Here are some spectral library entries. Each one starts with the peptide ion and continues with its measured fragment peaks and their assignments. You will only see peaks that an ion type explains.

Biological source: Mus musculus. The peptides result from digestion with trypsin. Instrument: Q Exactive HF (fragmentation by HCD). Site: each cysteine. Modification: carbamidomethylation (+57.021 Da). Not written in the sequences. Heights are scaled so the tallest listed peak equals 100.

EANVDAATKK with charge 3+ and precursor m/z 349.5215
129.103 100 y1-H2O
130.087 27 y1-NH3
147.113 25 y1
173.092 16 a2
183.077 11 b2-H2O
201.087 5 b2
275.208 8 y2
297.120 11 b3-H2O
376.256 9 y3
447.293 11 y4
518.331 12 y5
615.347 4 y6-H2O
633.358 16 y6
Match probability: 99%